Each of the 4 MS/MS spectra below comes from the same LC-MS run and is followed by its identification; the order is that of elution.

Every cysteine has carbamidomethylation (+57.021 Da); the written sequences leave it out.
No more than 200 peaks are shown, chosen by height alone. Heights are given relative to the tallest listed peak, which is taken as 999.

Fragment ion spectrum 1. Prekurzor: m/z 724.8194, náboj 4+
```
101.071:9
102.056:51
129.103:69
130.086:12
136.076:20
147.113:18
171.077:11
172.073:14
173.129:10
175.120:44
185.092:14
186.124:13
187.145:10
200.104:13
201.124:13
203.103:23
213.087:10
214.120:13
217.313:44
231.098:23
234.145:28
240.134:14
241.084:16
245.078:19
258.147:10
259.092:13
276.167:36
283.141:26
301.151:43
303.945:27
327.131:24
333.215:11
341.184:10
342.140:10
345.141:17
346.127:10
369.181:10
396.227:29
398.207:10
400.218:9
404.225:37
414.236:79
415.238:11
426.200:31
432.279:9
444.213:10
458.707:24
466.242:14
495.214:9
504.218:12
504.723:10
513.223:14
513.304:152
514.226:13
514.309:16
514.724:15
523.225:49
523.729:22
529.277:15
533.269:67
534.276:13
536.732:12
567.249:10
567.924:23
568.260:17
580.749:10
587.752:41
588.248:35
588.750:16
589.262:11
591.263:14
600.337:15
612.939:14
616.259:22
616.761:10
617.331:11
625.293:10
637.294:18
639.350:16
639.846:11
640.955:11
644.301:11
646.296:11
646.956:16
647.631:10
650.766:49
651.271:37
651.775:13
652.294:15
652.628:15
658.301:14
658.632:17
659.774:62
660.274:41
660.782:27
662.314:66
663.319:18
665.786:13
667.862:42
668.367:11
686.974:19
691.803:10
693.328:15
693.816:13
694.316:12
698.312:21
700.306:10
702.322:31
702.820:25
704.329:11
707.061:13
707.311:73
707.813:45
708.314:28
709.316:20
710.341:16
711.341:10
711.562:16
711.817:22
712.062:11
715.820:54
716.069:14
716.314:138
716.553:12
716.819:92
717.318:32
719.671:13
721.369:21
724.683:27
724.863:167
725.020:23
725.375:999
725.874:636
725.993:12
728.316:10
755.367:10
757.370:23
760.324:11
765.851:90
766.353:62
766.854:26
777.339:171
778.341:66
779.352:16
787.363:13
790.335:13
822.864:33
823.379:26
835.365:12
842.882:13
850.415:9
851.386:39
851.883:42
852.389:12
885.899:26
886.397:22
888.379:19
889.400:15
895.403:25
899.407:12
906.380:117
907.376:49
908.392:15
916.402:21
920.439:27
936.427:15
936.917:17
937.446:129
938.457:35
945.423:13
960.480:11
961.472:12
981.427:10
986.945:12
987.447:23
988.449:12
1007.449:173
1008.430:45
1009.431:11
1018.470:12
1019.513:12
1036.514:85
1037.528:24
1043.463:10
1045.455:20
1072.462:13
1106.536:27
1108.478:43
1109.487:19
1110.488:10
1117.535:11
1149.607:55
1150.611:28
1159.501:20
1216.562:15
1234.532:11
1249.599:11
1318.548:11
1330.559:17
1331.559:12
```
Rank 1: KREDEEEEEGSIVNGSTTEDEEQTR - near certain
Modifications: none
Precursor error: -0.2 ppm
Intensity explained: 35%
Peak assignments: 175.120 (y1+); 276.167 (y2+); 404.225 (y3+); 533.269 (y4+); 662.314 (y5+); 777.339 (y6+); 906.380 (y7+); 504.218 (y8++); 1108.478 (y9+); 529.277 (b4+); 787.363 (b6+); 916.402 (b7+); 458.707 (b7++); 1045.455 (b8+); 523.225 (b8++); 587.752 (b9++); 616.259 (b10++); 1318.548 (b11+); 659.774 (b11++); 716.314 (b12++); 765.851 (b13++); 822.864 (b14++); 851.386 (b15++); 567.924 (b15+++); 945.423 (b17++); 707.311 (b19+++); 644.301 (y5-H2O+); 760.324 (y6-NH3+); 888.379 (y7-H2O+); 495.214 (y8-H2O++); 589.262 (y10-H2O++); 1234.532 (y11-H2O+); 650.766 (b11-H2O++); 842.882 (b15-NH3++); 885.899 (b16-H2O++); 936.427 (b17-H2O++); 986.945 (b18-H2O++); 987.447 (b18-NH3++); 172.073 (int. NG); 173.129 (int. SI-CO); 185.092 (int. TT-H2O); 186.124 (int. VN-CO); 201.124 (int. SI); 203.103 (int. TT); 213.087 (int. TE-H2O); 214.120 (int. VN); 231.098 (int. TE); 240.134 (int. GSI-H2O); 241.084 (int. EE-H2O); 245.078 (int. ED); 258.147 (int. GSI); 259.092 (int. EE); 346.127 (int. TED); 101.071 (immonium Q); 102.056 (immonium E); 504.723 (y8++ isotope); 523.729 (b8++ isotope); 534.276 (y4+ isotope); 568.260 (b15+++ isotope); 616.761 (b10++ isotope); 651.271 (b11-H2O++ isotope); 651.775 (b11-H2O++ 2nd isotope); 660.274 (b11++ isotope); 660.782 (b11++ 2nd isotope); 663.319 (y5+ isotope); 716.819 (b12++ isotope); 717.318 (b12++ 2nd isotope); 766.353 (b13++ isotope); 766.854 (b13++ 2nd isotope); 778.341 (y6+ isotope); 851.883 (b15++ isotope); 852.389 (b15++ 2nd isotope); 886.397 (b16-H2O++ isotope); 907.376 (y7+ isotope); 1109.487 (y9+ isotope); 1110.488 (y9+ 2nd isotope)
Apparently also in the isolation window: DGKLVSESSDVVSK (2+, m/z 725.38): 147.113 (y1+); 234.145 (y2+); 301.151 (b3+); 333.215 (y3+); 414.236 (b4+); 513.304 (b5+); 600.337 (b6+); 721.369 (y7+); 850.415 (y8+); 937.446 (y9+); 1018.470 (b10+); 1036.514 (y10+); 1117.535 (b11+); 1149.607 (y11+)

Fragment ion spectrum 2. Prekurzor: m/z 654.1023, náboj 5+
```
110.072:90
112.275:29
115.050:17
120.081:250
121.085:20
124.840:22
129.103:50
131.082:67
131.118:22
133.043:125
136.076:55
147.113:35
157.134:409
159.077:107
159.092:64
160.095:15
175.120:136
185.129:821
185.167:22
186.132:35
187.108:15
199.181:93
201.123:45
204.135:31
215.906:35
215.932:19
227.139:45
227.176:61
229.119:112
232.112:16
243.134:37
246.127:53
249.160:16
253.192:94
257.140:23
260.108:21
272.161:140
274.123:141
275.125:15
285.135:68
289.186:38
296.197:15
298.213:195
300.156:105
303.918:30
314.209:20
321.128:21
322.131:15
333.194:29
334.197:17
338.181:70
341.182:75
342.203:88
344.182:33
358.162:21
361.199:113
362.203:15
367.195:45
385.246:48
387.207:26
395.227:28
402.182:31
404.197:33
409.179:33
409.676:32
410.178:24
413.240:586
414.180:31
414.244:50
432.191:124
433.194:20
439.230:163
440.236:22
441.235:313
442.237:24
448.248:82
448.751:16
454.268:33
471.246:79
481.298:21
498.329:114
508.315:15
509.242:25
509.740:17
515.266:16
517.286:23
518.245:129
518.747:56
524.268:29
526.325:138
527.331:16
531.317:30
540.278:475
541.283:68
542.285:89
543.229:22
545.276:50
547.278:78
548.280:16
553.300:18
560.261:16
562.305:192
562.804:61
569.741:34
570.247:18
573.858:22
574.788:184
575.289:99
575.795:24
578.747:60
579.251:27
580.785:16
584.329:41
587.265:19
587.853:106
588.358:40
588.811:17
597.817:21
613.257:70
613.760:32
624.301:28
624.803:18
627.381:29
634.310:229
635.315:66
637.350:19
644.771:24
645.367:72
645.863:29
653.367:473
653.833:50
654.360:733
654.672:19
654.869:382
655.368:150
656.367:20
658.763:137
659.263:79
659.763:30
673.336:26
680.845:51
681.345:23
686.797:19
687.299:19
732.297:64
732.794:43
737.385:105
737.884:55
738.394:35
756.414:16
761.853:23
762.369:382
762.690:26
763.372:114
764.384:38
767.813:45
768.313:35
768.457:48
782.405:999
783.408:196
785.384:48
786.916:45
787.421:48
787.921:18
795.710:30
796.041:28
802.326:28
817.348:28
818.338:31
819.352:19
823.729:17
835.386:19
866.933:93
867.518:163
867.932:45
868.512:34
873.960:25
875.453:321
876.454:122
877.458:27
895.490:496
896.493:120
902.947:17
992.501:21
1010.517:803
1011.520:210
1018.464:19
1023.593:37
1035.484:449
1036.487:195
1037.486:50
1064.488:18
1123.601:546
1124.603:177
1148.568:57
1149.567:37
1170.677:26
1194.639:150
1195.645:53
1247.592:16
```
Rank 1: KASEEDHSNSACFACVLLSHGEEDLIYGK - very likely
Modifications: only the fixed ones
Precursor error: +2.9 ppm
Intensity explained: 10%
Peak assignments: 147.113 (y1+); 204.135 (y2+); 367.195 (y3+); 580.785 (y10++); 1247.592 (y11+); 624.301 (y11++); 680.845 (y12++); 737.385 (y13++); 786.916 (y14++); 866.933 (y15++); 543.229 (b10++); 578.747 (b11++); 658.763 (b12++); 732.297 (b13++); 767.813 (b14++); 129.103 (y1-H2O+); 187.108 (y2-NH3+); 569.741 (b11-H2O++); 110.072 (immonium H); 120.081 (immonium F); 133.043 (immonium C(cam)); 136.076 (immonium Y); 121.085 (immonium F isotope); 570.247 (b11-H2O++ isotope); 579.251 (b11++ isotope); 624.803 (y11++ isotope); 659.263 (b12++ isotope); 659.763 (b12++ 2nd isotope); 681.345 (y12++ isotope); 732.794 (b13++ isotope); 737.884 (y13++ isotope); 768.313 (b14++ isotope); 787.421 (y14++ isotope); 787.921 (y14++ 2nd isotope)
Apparently also in the isolation window: LALDIEITTYR (2+, m/z 654.36): 175.120 (y1+); 185.129 (b2+); 298.213 (b3+); 338.181 (y2+); 413.240 (b4+); 439.230 (y3+); 526.325 (b5+); 540.278 (y4+); 653.367 (y5+); 655.368 (b6+); 782.405 (y6+); 895.490 (y7+); 1010.517 (y8+); 1123.601 (y9+); 1194.639 (y10+)

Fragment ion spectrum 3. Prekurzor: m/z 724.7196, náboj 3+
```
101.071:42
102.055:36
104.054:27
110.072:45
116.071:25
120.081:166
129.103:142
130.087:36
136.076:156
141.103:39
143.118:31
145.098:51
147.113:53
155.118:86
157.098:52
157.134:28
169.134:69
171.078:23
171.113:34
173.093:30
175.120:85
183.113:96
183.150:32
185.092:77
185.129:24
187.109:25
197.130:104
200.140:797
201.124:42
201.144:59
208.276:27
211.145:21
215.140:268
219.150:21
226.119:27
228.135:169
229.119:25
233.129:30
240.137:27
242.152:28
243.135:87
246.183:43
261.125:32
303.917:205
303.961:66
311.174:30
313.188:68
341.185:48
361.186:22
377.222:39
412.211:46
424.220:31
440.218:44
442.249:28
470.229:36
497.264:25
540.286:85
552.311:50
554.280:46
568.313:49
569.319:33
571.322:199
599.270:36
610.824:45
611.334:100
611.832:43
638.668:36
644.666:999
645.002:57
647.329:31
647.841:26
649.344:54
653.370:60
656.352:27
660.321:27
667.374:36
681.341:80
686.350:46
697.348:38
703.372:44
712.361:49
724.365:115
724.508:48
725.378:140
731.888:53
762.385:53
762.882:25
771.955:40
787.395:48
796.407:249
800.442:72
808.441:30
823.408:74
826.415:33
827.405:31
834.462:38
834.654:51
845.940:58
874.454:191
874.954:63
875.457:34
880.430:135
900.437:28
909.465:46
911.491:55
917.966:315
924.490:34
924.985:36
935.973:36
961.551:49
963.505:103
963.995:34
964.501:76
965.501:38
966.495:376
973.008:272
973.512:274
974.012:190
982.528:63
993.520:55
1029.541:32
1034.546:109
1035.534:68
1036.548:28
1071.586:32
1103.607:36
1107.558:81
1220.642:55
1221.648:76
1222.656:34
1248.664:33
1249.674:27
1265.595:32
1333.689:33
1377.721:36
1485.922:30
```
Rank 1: NIPVNEKETLAYFIYMVK - near certain
Modifications: none
Precursor error: +1.5 ppm
Intensity explained: 32%
Peak assignments: 147.113 (y1+); 246.183 (y2+); 377.222 (y3+); 540.286 (y4+); 653.370 (y5+); 800.442 (y6+); 963.505 (y7+); 1034.546 (y8+); 1248.664 (y10+); 1377.721 (y11+); 973.008 (y16++); 1029.541 (y17++); 228.135 (b2+); 924.490 (b8+); 129.103 (y1-H2O+); 130.087 (y1-NH3+); 649.344 (b6-H2O+); 200.140 (a2+); 311.174 (int. PVN); 440.218 (int. PVNE); 568.313 (int. PVNEK); 102.055 (immonium E); 104.054 (immonium M); 120.081 (immonium F); 136.076 (immonium Y); 201.144 (a2+ isotope); 569.319 (int. PVNEK isotope); 964.501 (y7+ isotope); 965.501 (y7+ 2nd isotope); 973.512 (y16++ isotope); 974.012 (y16++ 2nd isotope); 1249.674 (y10+ isotope)
Apparently also in the isolation window: ELPSGVEELLNLGHDPLADR (3+, m/z 725.37): 175.120 (y1+); 243.135 (b2+); 361.186 (y3+); 571.322 (y5+); 686.350 (y6+); 823.408 (y7+); 880.430 (y8+); 993.520 (y9+); 1107.558 (y10+); 1220.642 (y11+)

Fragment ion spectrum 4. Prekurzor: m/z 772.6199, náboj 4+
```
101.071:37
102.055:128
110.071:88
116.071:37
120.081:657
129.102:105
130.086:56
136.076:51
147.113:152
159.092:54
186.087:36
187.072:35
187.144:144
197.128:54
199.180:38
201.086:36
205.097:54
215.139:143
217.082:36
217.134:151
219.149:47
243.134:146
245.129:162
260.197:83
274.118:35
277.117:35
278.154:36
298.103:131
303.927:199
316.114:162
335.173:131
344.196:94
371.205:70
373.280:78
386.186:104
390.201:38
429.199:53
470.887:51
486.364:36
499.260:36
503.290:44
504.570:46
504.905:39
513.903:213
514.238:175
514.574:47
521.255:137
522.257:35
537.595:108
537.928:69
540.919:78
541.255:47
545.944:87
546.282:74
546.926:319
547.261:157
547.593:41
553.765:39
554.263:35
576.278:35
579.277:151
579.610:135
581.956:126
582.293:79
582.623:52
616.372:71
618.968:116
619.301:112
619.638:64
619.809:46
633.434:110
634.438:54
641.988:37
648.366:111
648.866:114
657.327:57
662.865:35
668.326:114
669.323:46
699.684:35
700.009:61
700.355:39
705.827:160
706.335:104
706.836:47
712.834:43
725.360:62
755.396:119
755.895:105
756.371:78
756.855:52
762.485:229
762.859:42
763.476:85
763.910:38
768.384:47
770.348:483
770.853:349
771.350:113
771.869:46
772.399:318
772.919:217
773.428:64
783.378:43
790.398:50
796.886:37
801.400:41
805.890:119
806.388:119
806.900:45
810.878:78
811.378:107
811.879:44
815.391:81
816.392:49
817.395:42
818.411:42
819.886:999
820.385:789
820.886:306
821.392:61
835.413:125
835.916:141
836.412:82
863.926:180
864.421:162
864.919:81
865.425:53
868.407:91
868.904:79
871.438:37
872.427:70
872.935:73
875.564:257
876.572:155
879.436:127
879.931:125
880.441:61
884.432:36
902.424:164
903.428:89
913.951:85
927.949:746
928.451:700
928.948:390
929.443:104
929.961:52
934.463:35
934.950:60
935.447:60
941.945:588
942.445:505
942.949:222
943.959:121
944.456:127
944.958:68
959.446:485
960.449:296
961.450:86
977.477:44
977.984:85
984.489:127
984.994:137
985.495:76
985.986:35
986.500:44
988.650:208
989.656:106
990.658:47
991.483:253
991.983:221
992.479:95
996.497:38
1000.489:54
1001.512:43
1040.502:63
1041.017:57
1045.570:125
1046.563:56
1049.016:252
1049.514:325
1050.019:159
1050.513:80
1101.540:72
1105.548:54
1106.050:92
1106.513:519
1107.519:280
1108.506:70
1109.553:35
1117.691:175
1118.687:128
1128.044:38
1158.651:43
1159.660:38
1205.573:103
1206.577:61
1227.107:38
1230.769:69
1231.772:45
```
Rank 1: DVRPPHVNADHGDEVPFVFGSFFWGMK - near certain
Modifications: none
Precursor error: +0.2 ppm
Intensity explained: 48%
Peak assignments: 147.113 (y1+); 278.154 (y2+); 335.173 (y3+); 521.255 (y4+); 668.326 (y5+); 815.391 (y6+); 902.424 (y7+); 959.446 (y8+); 1106.513 (y9+); 553.765 (y9++); 1205.573 (y10+); 725.360 (y12++); 371.205 (b3+); 1101.540 (b10+); 705.827 (b13++); 470.887 (b13+++); 770.348 (b14++); 513.903 (b14+++); 819.886 (b15++); 546.926 (b15+++); 868.407 (b16++); 579.277 (b16+++); 941.945 (b17++); 991.483 (b18++); 129.102 (y1-H2O+); 130.086 (y1-NH3+); 810.878 (b15-H2O++); 811.378 (b15-NH3++); 1128.044 (b21-H2O++); 186.087 (int. NA); 187.072 (int. AD); 197.128 (int. VP); 205.097 (int. FG); 217.134 (int. PF-CO); 245.129 (int. PF); 344.196 (int. VPF); 102.055 (immonium E); 110.071 (immonium H); 120.081 (immonium F); 159.092 (immonium W); 514.238 (b14+++ isotope); 514.574 (b14+++ 2nd isotope); 522.257 (y4+ isotope); 547.261 (b15+++ isotope); 547.593 (b15+++ 2nd isotope); 554.263 (y9++ isotope); 579.610 (b16+++ isotope); 706.335 (b13++ isotope); 706.836 (b13++ 2nd isotope); 770.853 (b14++ isotope); 771.350 (b14++ 2nd isotope); 811.879 (b15-NH3++ isotope); 816.392 (y6+ isotope); 817.395 (y6+ 2nd isotope); 820.385 (b15++ isotope); 820.886 (b15++ 2nd isotope); 821.392 (b15++ 3rd isotope); 868.904 (b16++ isotope); 903.428 (y7+ isotope); 942.445 (b17++ isotope); 942.949 (b17++ 2nd isotope); 960.449 (y8+ isotope); 961.450 (y8+ 2nd isotope); 991.983 (b18++ isotope); 992.479 (b18++ 2nd isotope); 1107.519 (y9+ isotope); 1206.577 (y10+ isotope)

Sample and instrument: The biological source of the sample is Mus musculus. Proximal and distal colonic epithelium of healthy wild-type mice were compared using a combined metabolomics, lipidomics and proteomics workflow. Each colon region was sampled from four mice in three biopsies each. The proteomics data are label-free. The sample: genotype: wild type; health: healthy. Digestion: trypsin. Spectra were recorded on Q Exactive HF-X using HCD fragmentation.